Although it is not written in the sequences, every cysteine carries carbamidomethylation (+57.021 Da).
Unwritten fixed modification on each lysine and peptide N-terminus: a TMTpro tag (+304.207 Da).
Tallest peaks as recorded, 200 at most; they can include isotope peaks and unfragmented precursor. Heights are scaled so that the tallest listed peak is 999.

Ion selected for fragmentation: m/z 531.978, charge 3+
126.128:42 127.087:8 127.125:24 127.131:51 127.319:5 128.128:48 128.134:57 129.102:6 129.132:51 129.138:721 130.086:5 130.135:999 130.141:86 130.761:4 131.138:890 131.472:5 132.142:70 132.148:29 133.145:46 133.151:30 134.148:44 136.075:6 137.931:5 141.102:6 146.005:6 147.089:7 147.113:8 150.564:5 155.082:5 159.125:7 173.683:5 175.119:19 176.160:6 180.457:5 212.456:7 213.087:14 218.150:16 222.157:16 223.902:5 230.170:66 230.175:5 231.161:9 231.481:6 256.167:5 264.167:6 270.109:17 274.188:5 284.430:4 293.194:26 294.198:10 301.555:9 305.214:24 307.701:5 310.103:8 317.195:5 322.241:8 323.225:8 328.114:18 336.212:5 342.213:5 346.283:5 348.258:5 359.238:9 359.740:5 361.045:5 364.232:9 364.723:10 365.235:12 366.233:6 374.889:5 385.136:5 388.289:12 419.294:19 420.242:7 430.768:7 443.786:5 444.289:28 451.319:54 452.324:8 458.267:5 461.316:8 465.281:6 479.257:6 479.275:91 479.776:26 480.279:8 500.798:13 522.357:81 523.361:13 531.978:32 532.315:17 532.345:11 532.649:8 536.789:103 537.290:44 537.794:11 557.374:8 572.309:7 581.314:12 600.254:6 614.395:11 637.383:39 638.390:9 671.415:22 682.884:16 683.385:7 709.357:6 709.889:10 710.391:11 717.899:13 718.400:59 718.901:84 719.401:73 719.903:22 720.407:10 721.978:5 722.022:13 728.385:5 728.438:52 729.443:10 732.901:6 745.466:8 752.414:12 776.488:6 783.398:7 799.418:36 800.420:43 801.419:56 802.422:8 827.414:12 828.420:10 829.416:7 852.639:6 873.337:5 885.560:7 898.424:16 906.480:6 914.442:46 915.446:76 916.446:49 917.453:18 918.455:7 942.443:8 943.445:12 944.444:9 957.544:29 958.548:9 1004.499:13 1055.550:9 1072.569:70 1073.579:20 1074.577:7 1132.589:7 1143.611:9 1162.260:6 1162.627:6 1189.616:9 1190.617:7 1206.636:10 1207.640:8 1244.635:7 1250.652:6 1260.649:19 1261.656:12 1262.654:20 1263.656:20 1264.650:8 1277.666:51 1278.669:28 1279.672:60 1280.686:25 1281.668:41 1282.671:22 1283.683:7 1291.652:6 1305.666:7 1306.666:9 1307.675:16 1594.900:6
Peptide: RLGGGPDDAK (99%)
Mods: only the fixed ones; Explained intensity: 70%; Bond coverage: 7 of 9; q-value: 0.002; Source protein: non-specific serine/threonine protein kinase (Akt3, A0ABK0M2G0); Precursor neutral mass: 1592.912 Da; Residues the ladder does not order: L2-G4
Peak labels: 130.135 tag reporter, 131.138 tag reporter, 129.138 tag reporter, 536.789 b8++, 479.275 b7++, 130.141 tag reporter, 522.357 y2, 132.142 tag reporter, 1072.569 b8, 128.134 tag reporter, 451.319 y1, 728.438 b5-NH3, 127.131 tag reporter, 129.132 tag reporter, 128.128 tag reporter, 133.145 tag reporter, 537.290 b8++ iso1, 134.148 tag reporter, 126.128 tag reporter, 637.383 y3, 531.978 p+++, 133.151 tag reporter, 132.148 tag reporter, 957.544 b7, 479.776 b7++ iso1, 127.125 tag reporter, 305.214 tag ion, 671.415 b4-NH3, 1073.579 b8 iso1, 328.114 internal PDD, 532.315 p+++ iso1, 270.109 internal GPD, 523.361 y2 iso1, 752.414 y4, 614.395 b3-NH3, 537.794 b8++ iso2, 364.723 b5-NH3++, 729.443 b5-NH3 iso1, 638.390 y3 iso1, 958.548 b7 iso1, 231.161 b1++, 1143.611 b9, 364.232 b5-H2O++, 1055.550 b8-NH3, 452.324 y1 iso1, 532.649 p+++ iso2, 480.279 b7++ iso2, 745.466 b5, 557.374 b2-NH3, 461.316 b1, 1074.577 b8 iso2, 572.309 b9++, 906.480 y6, 385.136 internal GPDD, 307.701 b3-NH3++, 336.212 b4-NH3++

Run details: The sample is from Rattus norvegicus. The sample: material: whole brain. Digestion enzyme: trypsin. Mass spectrometer: Orbitrap Fusion. Fragmentation method: HCD.